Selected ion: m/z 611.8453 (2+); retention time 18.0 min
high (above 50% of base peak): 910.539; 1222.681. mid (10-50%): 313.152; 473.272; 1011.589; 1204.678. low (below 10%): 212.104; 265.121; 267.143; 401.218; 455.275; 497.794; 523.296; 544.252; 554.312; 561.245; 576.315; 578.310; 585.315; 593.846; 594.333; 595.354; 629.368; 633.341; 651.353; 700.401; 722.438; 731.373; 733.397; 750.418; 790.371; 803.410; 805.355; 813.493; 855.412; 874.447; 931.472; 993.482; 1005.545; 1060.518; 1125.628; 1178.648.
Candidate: PNTPLAGVPGTAK
Reliability: 0.99
Modified residues: none | Formula: C54H91N15O17 | Calculated mass: 1221.6717 Da | Mass error: +3.5 ppm | Share of listed intensity explained: 78% | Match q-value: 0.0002
Peak annotations: precursor at 1222.681; y10 at 910.539; y11 at 1011.589; y5 at 473.272; b3 at 313.152; y8 at 700.401; y7 at 629.368; b8 at 750.418; y9 at 813.493; y12 at 1125.628; b7-H2O at 633.341; y12-H2O²⁺ at 554.312; b6-H2O at 576.315; b6 at 594.333; b8-NH3 at 733.397; b5 at 523.296; b2 at 212.104; y11-NH3²⁺ at 497.794; b11 at 1005.545; b7 at 651.353

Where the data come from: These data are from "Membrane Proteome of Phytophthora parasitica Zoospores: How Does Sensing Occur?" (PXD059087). The analysed material came from Phytophthora nicotianae. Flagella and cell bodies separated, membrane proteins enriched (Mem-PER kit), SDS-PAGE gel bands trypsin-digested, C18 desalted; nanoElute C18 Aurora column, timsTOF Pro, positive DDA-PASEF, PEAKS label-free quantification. Conditions of this sample: material: zoospore flagella membrane fraction; time: zoospore stage; medium: V8 liquid medium, then 2% water agar for 7 days, zoospores released in water; extract: membrane-enriched (Mem-PER), SDS-PAGE gel band in-gel tryptic digest. The digestion used trypsin. The data come from timsTOF Pro.